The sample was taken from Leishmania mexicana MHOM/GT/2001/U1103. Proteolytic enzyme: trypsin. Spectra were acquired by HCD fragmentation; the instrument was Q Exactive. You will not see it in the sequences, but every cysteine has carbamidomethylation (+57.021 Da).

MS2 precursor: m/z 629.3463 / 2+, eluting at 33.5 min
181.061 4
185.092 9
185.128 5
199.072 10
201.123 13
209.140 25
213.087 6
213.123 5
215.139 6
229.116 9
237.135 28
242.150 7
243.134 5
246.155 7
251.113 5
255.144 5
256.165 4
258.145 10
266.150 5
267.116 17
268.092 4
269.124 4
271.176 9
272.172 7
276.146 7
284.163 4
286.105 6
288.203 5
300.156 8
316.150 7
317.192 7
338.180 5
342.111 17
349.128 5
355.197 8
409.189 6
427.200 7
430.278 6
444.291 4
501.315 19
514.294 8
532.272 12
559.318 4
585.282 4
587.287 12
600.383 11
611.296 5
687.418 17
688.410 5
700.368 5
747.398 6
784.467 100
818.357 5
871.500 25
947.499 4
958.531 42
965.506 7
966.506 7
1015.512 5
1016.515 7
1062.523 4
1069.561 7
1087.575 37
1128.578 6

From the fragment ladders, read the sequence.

From precursor m/z 629.3463 and charge 2+, the neutral mass comes to 1256.678 Da.

For the y series, read from the C-terminus and start from water plus a proton (19.018):
y2 246.155: +227.137 = a mass that would fit A + R, or L/I + N, or Q + V
y3 317.192: +71.037 = A
y4 430.278: +113.086 = L/I
y5 501.315: +71.037 = A
y6 600.383: +99.068 = V
y7 687.418: +87.035 = S
y8 784.467: +97.049 = P
y9 871.500: +87.033 = S
y10 958.531: +87.031 = S
y11 1087.575: +129.044 = E
From the last y ion to the whole peptide (MH+): 170.11 = a mass that would fit A + V, or G + L/I

Together the steps give (170.11 Da)ESSPSVALA(227.137 Da), with each open stretch written as its mass. L stands for leucine or isoleucine, which have the same mass.

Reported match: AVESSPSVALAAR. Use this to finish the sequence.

170.11: AV, 170.106 by calculation
227.137: AR, 227.138 by calculation
Its calculated mass is 1256.672 Da, and the precursor gives 1256.678.

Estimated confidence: almost certain
Fragment ions:
* 246.16 = y2 +AR
* 317.19 = y3 +A
* 430.28 = y4 +L
* 501.32 = y5 +A
* 600.38 = y6 +V
* 687.42 = y7 +S
* 784.47 = y8 +P
* 871.50 = y9 +S
* 958.53 = y10 +S
* 1087.58 = y11 +E
* 300.16 = b3 +AVE
* 1069.56 = y11-18
* 185.09 = int(SP)
* 185.13 = int(AL)
* 201.12 = int(VE-28)
* 229.12 = int(VE)
* 256.17 = int(ALA)
* 258.15 = int(SVA)
* 266.15 = int(PSV-18)
* 284.16 = int(PSV)
* 316.15 = int(VES)
* 355.20 = int(PSVA)